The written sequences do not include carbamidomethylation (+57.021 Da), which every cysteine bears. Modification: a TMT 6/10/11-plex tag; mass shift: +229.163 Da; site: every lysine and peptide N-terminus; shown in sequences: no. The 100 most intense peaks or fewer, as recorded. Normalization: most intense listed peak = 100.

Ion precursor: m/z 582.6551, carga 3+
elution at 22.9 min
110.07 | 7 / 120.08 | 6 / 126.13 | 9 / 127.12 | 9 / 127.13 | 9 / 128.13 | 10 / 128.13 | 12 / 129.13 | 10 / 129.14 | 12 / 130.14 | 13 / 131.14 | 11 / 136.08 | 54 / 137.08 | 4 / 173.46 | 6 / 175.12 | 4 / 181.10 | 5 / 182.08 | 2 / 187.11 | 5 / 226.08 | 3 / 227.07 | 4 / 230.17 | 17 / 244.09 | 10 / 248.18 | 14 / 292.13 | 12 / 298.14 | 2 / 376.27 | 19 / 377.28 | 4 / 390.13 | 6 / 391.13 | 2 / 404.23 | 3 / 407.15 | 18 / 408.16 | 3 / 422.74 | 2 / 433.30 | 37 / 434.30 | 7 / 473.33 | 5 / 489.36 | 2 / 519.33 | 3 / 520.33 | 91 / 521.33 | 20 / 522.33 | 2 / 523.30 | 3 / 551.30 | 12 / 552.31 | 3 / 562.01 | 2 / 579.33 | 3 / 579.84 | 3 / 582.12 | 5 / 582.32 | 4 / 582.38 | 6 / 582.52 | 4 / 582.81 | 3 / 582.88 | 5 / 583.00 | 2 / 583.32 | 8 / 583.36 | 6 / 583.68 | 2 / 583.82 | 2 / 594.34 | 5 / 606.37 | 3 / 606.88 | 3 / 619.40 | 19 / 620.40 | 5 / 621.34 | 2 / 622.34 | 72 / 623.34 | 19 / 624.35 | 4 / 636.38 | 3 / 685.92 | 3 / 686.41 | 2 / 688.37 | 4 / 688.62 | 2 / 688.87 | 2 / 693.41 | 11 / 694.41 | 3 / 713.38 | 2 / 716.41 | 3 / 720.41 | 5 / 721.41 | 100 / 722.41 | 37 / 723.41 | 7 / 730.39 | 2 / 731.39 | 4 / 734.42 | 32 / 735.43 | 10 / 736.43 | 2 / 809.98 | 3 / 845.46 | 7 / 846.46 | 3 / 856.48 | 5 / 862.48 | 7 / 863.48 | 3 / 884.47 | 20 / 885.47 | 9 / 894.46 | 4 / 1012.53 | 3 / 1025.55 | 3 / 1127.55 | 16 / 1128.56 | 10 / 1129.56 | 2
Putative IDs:
1. SSFAVYQDVSGK 99%
Modified residues: only the fixed ones
Chemical formula: C73[13C]8H126N16[15N]2O24
Error: +1.9 ppm
Explained intensity: 83%
Bonds covered: 10 of 11
From protein: Ketol-acid reductoisomerase, mitochondrial (CTHT_0051680, G0SDG3)
Termini: one end was not made by the enzyme
Peak assignments:
- 721.41: b(5)
- 520.33: y(3)
- 622.34: b(4)
- 136.08: Y immonium
- 433.30: y(2)
- 722.41: b(5) 13C
- 734.42: y(5)
- 884.47: b(6)
- 521.33: y(3) 13C
- 623.34: b(4) 13C
- 376.27: y(1)
- 619.40: y(4)
- 407.15: int. YQD
- 230.17: tag ion
- 1127.55: b(8)
- 130.14: reporter ion
- 551.30: b(3)
- 129.14: reporter ion
- 292.13: int. YQ
- 128.13: reporter ion
- 131.14: reporter ion
- 693.41: a(5)
- 1128.56: b(8) 13C
- 129.13: reporter ion
- 128.13: reporter ion
- 244.09: int. QD
- 735.43: y(5) 13C
- 127.12: reporter ion
- 126.13: reporter ion
- 885.47: b(6) 13C
- 127.13: reporter ion
- 723.41: b(5) 13C2
- 862.48: y(6)
- 434.30: y(2) 13C
- 845.46: y(6)-NH3
- 120.08: F immonium
- 594.34: a(4)
- 620.40: y(4) 13C
- 187.11: int. VS
- 856.48: a(6)
- 377.28: y(1) 13C
- 137.08: Y immonium 13C
- 624.35: b(4) 13C2
- 552.31: b(3) 13C
- 1012.53: b(7)
- 863.48: y(6) 13C
- 404.23: b(2)
- 846.46: y(6)-NH3 13C
- 408.16: int. YQD 13C
- 694.41: a(5) 13C
- 716.41: y(5)-H2O
- 1025.55: y(7)
- 523.30: a(3)
- 522.33: y(3) 13C2
- 736.43: y(5) 13C2
- 422.74: y(6)-H2O²⁺
- 1129.56: b(8) 13C2

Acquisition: Sample species: Thermochaetoides thermophila. Conditions of this sample: strain: CGMCC 3.17990; material: mycelium; medium: CCM medium; time: 3 days growth; temperature: 30, 50 and 55 °C mixed in one TMT set; fraction: 8. enzyme=trypsin. These are HCD spectra acquired on Q Exactive Plus.